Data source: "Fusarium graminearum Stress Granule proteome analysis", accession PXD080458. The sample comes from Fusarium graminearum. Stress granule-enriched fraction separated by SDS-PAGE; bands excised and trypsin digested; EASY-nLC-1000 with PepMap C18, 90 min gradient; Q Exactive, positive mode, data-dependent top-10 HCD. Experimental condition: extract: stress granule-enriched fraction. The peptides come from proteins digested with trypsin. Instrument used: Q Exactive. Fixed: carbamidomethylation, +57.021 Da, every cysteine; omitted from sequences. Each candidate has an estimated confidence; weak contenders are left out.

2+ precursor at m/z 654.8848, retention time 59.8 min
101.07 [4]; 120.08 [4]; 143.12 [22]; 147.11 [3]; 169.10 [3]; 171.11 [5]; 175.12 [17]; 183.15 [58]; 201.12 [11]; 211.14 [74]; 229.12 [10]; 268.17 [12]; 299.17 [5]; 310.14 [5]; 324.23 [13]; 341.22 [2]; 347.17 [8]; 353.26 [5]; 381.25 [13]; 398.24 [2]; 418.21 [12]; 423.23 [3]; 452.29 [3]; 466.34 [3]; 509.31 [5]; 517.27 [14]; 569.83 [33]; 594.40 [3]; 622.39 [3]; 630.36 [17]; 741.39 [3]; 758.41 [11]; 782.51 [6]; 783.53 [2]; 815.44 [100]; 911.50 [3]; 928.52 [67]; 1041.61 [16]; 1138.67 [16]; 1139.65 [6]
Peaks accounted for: y8 at 815.44 | int. IP at 211.14 | y9 at 928.52 | int. IP-CO at 183.15 | y11 2+ at 569.83 | a2 at 143.12 | y6 at 630.36 | y1 at 175.12 | y11 at 1138.67 | y10 at 1041.61 | y5 at 517.27 | int. IPL at 324.23 | b4 at 381.25 | b3 at 268.17 | y4 at 418.21 | y7 at 758.41 | y3 at 347.17 | b2 at 171.11 | a4 at 353.26 | int. IGQ at 299.17 | int. PLIGQ at 509.31 | imm Q at 101.07 | y7-NH3 at 741.39 | y9-NH3 at 911.50 | int. PLIGQL at 622.39
Matches:
1. GIPLIGQLVAGDR [0.99]
Modifications: none
Elemental formula: C58H101N17O17
Theoretical neutral mass: 1307.7561 Da
Error: -0.8 ppm
Explained intensity: 89%
Organism: Gibberella zeae
Precursor neutral mass: 1307.755 Da
Order not fixed by the main ion series: G1-I2, G11-D12